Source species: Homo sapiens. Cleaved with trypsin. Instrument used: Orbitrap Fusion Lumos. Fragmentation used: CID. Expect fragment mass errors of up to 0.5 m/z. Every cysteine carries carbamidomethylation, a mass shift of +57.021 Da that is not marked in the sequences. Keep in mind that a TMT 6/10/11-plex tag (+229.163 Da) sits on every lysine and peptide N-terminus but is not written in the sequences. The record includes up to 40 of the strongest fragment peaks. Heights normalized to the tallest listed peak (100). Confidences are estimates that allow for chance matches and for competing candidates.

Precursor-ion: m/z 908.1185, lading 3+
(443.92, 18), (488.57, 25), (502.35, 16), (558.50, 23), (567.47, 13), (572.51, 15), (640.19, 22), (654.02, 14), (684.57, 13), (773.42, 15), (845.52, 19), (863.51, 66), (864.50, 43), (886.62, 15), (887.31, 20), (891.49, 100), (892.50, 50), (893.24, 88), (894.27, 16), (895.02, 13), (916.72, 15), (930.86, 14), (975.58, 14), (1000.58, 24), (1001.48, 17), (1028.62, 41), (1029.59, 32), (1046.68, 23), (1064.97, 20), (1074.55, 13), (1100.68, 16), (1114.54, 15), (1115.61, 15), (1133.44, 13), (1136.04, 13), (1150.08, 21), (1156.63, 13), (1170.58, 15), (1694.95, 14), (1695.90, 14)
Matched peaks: 891.49 = y8, 1028.62 = y9, 1156.63 = y10, 975.58 = b8, 488.57 = b8²⁺, 1046.68 = b9, 1133.44 = b10, 567.47 = b10²⁺, 684.57 = b12²⁺, 1694.95 = b15, 916.72 = b16²⁺, 1064.97 = b19²⁺, 1136.04 = b21²⁺, 773.42 = b6-H2O, 886.62 = b7-H2O, 892.50 = y8 M+1, 1029.59 = y9 M+1, 1695.90 = b15 M+1
Likeliest peptide: TQSSASLAASYAAQQHPQAAAS[Formyl]YR
Posterior probability: 0.35
Neutral mass: 2721.334 Da